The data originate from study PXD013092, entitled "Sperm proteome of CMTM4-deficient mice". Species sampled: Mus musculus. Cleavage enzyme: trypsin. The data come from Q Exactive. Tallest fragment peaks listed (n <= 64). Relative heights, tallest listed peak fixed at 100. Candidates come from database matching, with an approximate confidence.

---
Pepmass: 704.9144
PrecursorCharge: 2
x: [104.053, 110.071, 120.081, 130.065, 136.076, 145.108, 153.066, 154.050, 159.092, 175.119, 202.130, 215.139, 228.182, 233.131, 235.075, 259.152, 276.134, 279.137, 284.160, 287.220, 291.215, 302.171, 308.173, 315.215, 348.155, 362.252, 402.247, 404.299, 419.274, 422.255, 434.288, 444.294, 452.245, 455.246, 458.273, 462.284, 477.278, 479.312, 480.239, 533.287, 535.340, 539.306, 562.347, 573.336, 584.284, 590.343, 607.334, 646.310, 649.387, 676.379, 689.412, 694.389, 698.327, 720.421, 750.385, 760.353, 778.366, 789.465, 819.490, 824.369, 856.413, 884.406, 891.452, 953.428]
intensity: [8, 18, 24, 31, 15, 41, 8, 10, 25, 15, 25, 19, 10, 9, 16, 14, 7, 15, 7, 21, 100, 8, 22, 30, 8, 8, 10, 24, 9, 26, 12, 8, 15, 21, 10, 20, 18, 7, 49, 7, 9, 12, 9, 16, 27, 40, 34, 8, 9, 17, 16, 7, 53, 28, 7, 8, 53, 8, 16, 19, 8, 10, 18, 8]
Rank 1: (+144.10)-GIFQVLGQMK(+144.10)
Est. probability: 99%
Modified residues: an iTRAQ 4-plex tag on the N-terminus and an iTRAQ 4-plex tag on K10
Elemental formula: C59[13C]6H109N15[15N]2O15S
Precursor mass error: -0.7 ppm
Backbone bonds with an ion: 8 of 9
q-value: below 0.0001
Protein match: T-complex protein 11 (Tcp11, Q01755)
Residues: 258-267
Species: Mus musculus
Precursor neutral mass: 1407.814 Da
Assigned peaks:
291.22 y1
145.11 intact tag
590.34 b4
607.33 y4
315.22 b2
720.42 y5
422.26 y2
202.13 b1
120.08 imm. F
287.22 a2
462.28 b3
819.49 y6
689.41 b5
434.29 a3
562.35 a4
104.05 imm. M
533.29 y3-17